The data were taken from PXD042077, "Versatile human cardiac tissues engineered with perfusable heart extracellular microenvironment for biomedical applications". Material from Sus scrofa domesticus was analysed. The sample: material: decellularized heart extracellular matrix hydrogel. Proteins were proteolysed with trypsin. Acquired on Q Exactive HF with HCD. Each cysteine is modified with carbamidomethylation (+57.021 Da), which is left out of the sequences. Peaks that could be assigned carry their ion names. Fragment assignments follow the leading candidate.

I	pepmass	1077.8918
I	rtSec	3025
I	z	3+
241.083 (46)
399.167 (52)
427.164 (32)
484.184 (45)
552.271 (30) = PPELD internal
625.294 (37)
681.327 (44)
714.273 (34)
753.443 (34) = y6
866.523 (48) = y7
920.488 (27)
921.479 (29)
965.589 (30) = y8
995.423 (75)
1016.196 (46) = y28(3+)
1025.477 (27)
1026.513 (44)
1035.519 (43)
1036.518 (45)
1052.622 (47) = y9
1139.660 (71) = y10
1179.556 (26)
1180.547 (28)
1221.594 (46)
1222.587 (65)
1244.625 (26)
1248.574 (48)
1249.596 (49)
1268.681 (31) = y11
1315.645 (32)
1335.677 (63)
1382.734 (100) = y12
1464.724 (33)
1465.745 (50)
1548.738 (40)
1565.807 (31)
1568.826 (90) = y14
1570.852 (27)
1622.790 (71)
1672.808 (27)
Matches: {"ANPPELDQAEDLASLVSVNESSVLNTLLHR": "strong, 90%"}
Modifications: none | Molecular formula: C138H227N39O50 | Theoretical neutral mass: 3230.6419 Da | Precursor error: +3.6 ppm | Intensity explained: 30% | Observed mass: 3230.654 Da | Order taken from the database: A1-N2, P3-V16, S17-V18, N25-R30